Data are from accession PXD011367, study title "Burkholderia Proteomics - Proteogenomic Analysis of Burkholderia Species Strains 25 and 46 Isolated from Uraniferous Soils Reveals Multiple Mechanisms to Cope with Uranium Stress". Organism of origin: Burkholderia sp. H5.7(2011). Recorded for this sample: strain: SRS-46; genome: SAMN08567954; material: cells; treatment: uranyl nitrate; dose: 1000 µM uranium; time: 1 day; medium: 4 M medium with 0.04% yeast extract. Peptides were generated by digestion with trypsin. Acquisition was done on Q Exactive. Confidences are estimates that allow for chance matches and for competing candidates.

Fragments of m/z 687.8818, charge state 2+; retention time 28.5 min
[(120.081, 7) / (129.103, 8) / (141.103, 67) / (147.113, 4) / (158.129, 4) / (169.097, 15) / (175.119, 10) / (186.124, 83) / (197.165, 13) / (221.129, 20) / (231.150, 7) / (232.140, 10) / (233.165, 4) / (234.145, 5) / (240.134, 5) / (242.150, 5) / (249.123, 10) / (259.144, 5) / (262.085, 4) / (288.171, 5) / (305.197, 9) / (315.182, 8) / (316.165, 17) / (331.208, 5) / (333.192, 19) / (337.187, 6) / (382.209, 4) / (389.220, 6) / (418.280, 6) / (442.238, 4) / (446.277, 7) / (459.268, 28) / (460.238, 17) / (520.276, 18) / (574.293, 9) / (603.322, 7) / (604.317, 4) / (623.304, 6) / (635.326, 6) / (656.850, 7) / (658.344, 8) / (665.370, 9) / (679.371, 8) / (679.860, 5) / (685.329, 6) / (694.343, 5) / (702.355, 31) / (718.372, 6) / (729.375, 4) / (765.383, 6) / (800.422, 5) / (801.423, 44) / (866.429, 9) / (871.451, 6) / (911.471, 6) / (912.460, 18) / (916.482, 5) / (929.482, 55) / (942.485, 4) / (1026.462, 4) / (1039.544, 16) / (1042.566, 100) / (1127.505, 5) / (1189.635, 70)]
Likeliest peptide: [Carbamidomethyl]-KFIQVQDQVGR
Est. probability: 80%
Other possibilities: K[Carbamidomethyl]FIQVQDQVGR (confidence 5%)
Neutral mass: 1373.749 Da
Matched peaks (first sequence):
y1	175.119
y2	232.140
y3	331.208
y4	459.268
y5	574.293
y6	702.355
y7	801.423
y8	929.482
y9	1042.566
y10	1189.635
b1	186.124
b2	333.192
b3	446.277
b7	916.482
y4-NH3	442.238
y6-NH3	685.329
y8-H2O	911.471
y8-NH3	912.460
b2-H2O	315.182
b2-NH3	316.165
a1	158.129
a2	305.197
a3	418.280
prec-NH3++	679.371
int. IQ	242.150
int. FIQ	389.220
imm F	120.081